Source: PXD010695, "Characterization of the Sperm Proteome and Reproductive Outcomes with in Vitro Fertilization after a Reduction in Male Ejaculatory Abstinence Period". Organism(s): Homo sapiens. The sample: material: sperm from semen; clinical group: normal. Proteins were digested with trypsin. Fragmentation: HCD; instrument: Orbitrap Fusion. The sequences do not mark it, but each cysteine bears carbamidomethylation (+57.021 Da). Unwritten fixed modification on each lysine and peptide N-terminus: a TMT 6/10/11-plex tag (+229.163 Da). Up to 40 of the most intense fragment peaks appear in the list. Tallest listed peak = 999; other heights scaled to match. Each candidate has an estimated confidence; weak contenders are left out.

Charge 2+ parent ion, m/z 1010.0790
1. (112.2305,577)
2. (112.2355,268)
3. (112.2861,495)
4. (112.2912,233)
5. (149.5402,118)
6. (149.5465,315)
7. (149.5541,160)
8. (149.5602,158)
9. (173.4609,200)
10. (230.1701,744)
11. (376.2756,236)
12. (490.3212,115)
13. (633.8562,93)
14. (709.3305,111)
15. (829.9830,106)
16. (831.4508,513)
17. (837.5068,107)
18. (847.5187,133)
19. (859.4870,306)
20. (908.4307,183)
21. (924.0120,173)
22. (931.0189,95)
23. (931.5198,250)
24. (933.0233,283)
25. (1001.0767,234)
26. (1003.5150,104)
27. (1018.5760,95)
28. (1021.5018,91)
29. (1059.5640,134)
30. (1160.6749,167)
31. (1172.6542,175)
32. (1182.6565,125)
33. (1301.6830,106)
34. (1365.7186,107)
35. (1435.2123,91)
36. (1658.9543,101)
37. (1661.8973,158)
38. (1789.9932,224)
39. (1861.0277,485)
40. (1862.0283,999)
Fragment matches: 376.2756 [y1], 490.3212 [y3], 837.5068 [y6], 1059.5640 [y8], 1172.6542 [y9], 1301.6830 [y10], 1658.9543 [y11], 829.9830 [y11 2+], 847.5187 [b3], 1182.6565 [b6], 1001.0767 [prec-H2O 2+], 230.1701 [whole tag]
Proposed peptide: MKEIAEAYLGGK, carrying a sodium ion in place of a proton (+21.982 Da) at an undetermined site - 0.90
From protein: Heat shock-related 70 kDa protein 2 (HSPA2, P54652)
Species: Homo sapiens